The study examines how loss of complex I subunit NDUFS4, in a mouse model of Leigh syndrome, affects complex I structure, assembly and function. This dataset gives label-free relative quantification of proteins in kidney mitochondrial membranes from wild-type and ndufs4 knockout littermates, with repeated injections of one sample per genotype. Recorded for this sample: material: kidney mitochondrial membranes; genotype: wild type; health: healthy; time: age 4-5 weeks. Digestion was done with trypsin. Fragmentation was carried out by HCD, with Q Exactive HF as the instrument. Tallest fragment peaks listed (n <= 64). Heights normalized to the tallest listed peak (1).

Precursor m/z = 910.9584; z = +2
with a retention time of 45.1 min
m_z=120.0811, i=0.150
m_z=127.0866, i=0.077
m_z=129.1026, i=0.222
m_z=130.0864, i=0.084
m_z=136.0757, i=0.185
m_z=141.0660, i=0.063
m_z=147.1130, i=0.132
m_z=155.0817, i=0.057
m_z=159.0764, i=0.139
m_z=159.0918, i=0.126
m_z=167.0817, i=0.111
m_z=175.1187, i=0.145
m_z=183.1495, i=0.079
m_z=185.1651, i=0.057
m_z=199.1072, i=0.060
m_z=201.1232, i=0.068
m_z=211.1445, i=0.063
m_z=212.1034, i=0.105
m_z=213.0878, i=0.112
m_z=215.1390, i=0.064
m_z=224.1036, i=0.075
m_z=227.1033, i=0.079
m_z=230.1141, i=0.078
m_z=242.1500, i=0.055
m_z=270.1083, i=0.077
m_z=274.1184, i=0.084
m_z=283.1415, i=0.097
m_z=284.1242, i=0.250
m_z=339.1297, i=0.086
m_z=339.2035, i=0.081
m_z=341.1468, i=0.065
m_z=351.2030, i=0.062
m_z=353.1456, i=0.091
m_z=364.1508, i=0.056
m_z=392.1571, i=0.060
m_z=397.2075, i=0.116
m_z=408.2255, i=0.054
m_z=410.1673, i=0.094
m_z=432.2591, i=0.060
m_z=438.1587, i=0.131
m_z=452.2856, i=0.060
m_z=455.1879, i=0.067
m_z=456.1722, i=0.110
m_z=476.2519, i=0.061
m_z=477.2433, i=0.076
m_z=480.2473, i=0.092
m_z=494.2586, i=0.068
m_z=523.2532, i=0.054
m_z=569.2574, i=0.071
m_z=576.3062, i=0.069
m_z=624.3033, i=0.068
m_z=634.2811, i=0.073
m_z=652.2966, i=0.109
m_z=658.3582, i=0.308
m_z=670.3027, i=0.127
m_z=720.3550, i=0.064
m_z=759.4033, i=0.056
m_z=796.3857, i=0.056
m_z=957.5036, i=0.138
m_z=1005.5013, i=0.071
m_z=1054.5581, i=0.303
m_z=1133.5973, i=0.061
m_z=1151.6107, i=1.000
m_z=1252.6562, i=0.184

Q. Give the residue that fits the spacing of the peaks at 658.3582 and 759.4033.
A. The gap is 101.0451, which matches threonine (T), residue mass 101.0477.

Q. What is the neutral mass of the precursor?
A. First m/z − 1.00728, then × 2: 1819.902 Da.

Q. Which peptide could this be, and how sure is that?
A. DGPN(deam)ALTPPPTTPEWVK
P(correct): 95%
Competing matches: n/a

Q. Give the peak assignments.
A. y10+ = 1151.6107, y5+ = 658.3582, y9+ = 1054.5581, int. PN(deam)A = 284.1242, y1-H2O+ = 129.1026, y11+ = 1252.6562, y8+ = 957.5036, y1+ = 147.1130, b5-H2O+ = 438.1587, b7+ = 670.3027, W immonium = 159.0918, int. PN(deam)AL = 397.2075, int. PN(deam) = 213.0878, b5+ = 456.1722, b7-H2O+ = 652.2966, y1-NH3+ = 130.0864, int. PE = 227.1033, int. GP-CO = 127.0866, b3+ = 270.1083, b6+ = 569.2574, y10++ = 576.3062, int. PPPTT = 494.2586, int. GPN(deam)A = 341.1468, int. LT = 215.1390, y10-H2O+ = 1133.5973, int. TP = 199.1072, y3+ = 432.2591, int. GP = 155.0817, y6+ = 759.4033

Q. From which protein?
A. Sodium/potassium-transporting ATPase subunit alpha-1 (Atp1a1, Q8VDN2), residues 75 to 91 (other genes whose proteins hold it: 2).